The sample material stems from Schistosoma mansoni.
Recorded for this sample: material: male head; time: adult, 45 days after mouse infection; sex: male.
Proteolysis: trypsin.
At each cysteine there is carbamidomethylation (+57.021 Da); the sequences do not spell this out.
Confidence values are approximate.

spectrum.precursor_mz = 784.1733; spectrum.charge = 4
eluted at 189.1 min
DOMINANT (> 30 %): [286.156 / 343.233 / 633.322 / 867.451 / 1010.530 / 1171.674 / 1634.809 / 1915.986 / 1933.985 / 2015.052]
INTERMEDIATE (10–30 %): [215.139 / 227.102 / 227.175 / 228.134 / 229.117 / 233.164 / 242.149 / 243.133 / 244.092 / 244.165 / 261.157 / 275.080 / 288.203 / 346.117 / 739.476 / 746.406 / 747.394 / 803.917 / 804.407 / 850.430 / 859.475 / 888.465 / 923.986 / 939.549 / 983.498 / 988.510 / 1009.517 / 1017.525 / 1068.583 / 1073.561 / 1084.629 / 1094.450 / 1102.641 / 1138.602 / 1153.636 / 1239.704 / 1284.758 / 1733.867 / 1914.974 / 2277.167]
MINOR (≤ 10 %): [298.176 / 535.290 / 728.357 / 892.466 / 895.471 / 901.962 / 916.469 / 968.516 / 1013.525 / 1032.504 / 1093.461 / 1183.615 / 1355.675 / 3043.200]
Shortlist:
* VLDEDRDGKIELNHVLSVIELLGSENVK (prob. 90%)
Modified residues: none | Monoisotopic mass: 3132.6667 Da | Mass error: -0.8 ppm | Backbone bonds with an ion: 9 of 27 | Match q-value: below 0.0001 | Residues whose order the peaks leave open: V1-R6, D7-H14, V18-I19, G23-K28
Labelled peaks: y6 (633.322) | b6 (728.357) | y7 (746.406) | y8 (859.475) | b15^2 (867.451) | b16^2 (923.986) | b19^2 (1073.561) | b14 (1634.809) | b15 (1733.867) | b17-H2O (1915.986) | b17 (1933.985) | b18-H2O (2015.052)